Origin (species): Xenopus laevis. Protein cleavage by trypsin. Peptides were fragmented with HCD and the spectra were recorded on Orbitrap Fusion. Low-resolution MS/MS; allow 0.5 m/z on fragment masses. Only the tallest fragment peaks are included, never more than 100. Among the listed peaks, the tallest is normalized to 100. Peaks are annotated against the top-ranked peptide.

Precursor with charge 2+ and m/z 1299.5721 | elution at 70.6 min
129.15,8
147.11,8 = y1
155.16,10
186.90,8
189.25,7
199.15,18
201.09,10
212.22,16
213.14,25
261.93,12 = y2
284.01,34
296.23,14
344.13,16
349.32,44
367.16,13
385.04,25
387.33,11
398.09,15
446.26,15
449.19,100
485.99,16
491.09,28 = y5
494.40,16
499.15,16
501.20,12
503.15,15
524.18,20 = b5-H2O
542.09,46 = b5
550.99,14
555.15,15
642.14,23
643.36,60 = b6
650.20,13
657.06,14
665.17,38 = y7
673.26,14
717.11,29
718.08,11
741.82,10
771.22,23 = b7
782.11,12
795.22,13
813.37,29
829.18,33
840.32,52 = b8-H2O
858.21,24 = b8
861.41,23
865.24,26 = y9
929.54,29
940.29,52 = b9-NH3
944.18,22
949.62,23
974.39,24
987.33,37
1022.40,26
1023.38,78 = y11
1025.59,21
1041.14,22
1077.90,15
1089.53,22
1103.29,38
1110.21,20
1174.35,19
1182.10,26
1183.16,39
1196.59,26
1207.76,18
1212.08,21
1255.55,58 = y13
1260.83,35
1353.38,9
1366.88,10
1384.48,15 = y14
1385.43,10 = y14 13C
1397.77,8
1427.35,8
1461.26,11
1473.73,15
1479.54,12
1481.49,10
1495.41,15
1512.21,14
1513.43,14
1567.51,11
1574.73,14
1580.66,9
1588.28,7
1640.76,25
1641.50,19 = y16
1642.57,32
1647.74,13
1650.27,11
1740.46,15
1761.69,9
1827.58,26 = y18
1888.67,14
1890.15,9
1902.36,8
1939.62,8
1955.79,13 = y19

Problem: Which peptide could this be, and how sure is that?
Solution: TDPDLTQSVEQETMGTAESSAASDK (high, 99%)

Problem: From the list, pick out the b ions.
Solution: b5, b6, b7 and b8.